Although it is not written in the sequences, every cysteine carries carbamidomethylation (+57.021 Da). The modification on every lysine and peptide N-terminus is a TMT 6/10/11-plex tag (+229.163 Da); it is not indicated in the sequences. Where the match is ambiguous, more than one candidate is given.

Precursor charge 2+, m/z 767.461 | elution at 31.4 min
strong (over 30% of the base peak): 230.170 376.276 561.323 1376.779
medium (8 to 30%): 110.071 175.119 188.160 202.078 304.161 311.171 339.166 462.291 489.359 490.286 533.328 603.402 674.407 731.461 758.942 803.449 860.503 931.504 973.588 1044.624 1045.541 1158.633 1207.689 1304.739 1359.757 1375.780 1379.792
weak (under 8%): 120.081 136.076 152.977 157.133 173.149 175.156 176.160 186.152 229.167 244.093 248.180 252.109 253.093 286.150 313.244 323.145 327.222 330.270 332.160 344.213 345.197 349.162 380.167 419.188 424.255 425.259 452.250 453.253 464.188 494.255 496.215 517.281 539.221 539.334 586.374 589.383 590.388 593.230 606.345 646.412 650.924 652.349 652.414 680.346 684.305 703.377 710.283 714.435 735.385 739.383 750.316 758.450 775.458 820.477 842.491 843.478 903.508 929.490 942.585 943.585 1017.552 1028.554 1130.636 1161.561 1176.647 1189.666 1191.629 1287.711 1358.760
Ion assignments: 376.276 y1 +K; 489.359 y2 +L; 603.402 y3 +N; 731.461 y4 +Q; 860.503 y5 +E; 973.588 y6 +I; 1044.624 y7 +A; 1207.689 y8 +Y; 327.222 b1 +P; 490.286 b2 +Y; 561.323 b3 +A; 674.407 b4 +I; 803.449 b5 +E; 931.504 b6 +Q; 1158.633 b8 +NL; 586.374 y3-NH3; 714.435 y4-NH3; 842.491 y5-H2O; 843.478 y5-NH3; 462.291 a2; 533.328 a3; 646.412 a4; 775.458 a5; 903.508 a6; 1130.636 a8; 758.450 precursor-H2O++; 758.942 precursor-NH3++; 136.076 Y immonium; 230.170 tag ion
Proposed peptide: PYAIEQNLK
Certainty: 90%
Chemical formula: C65[13C]8H118N14[15N]2O19; Theoretical neutral mass: 1532.8968 Da; Matched intensity: 52%; Backbone bonds with an ion: 8 of 8; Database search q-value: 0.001; Observed mass: 1532.907 Da; Order not shown by the fragments: none

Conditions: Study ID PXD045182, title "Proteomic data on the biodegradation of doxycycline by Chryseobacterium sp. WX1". In terms of species, the sample is from Chryseobacterium sp. P567. A doxycycline-degrading bacterium, Chryseobacterium sp. WX1, was studied to understand the molecular basis of doxycycline degradation. Cells were grown in triplicate in degradation medium with or without doxycycline (50 mg/L) for 24 h, and proteomes were compared by TMT-labelled quantitative proteomics, with the pooled TMT sample fractionated into 14 runs. Experimental condition: strain: WX1; material: cells; time: 24 h; medium: doxycycline degradation medium. Protease for the digest: trypsin. Data were collected with HCD fragmentation on Orbitrap Exploris 480.